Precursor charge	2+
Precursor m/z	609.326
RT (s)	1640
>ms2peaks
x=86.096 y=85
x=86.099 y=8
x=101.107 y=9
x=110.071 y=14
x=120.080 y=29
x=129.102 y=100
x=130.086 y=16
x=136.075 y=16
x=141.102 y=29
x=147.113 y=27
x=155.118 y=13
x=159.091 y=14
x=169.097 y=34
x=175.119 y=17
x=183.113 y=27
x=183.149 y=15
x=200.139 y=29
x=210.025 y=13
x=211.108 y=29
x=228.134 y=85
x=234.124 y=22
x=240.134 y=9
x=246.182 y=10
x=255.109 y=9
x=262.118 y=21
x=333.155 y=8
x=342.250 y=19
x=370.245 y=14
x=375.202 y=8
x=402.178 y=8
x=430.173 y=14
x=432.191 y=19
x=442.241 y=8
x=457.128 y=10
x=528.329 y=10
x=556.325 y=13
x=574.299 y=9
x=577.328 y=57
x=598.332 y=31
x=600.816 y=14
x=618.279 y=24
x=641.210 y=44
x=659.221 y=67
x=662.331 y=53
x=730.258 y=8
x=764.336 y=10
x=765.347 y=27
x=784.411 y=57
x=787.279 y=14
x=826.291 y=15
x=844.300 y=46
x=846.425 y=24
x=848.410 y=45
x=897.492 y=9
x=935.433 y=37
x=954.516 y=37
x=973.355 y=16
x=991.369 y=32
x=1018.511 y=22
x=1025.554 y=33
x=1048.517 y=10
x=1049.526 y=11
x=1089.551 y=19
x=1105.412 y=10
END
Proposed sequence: KAGLWGVSM[+15.9949]PR - secure
Formula: C54H88N16O14S | Calculated mass: 1216.6387 Da | Explained intensity: 40% | Bonds covered: 5 of 10 | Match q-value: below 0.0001 | Precursor neutral mass: 1216.637 Da | Order taken from the database: G3-L4, G6-P10
Fragment ions:
* 86.096 = imm L/I
* 101.107 = a1
* 159.091 = imm W
* 175.119 = y1
* 183.113 = b2-NH3
* 200.139 = b2
* 240.134 = b3-NH3
* 342.250 = a4
* 370.245 = b4
* 402.178 = y3-NH3
* 442.241 = y4-CH4SO
* 528.329 = a5
* 556.325 = b5
* 577.328 = precursor-CH4SO(2+)
* 598.332 = y6-CH4SO
* 600.816 = precursor-NH3(2+)
* 662.331 = y6
* 784.411 = y7-CH4SO
* 848.410 = y7
* 897.492 = y8-CH4SO
* 954.516 = y9-CH4SO
* 1018.511 = y9
* 1025.554 = y10-CH4SO
* 1089.551 = y10

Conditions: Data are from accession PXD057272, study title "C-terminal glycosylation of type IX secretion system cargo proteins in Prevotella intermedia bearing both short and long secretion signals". The specimen is from Prevotella intermedia ATCC 25611 = DSM 20706. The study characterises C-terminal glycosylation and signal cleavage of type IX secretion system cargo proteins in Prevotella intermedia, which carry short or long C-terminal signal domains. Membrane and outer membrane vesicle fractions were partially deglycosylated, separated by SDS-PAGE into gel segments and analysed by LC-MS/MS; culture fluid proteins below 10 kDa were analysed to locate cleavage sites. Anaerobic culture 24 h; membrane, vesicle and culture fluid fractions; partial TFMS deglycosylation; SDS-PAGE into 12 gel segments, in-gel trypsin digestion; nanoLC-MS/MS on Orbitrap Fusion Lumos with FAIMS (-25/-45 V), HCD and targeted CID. Sample conditions: strain: ATCC 25611; medium: brain-heart infusion and tryptic soy broth with hemin, vitamin K and cysteine; time: 24 h growth. Protein digestion was performed with trypsin. The instrument was Orbitrap Fusion Lumos.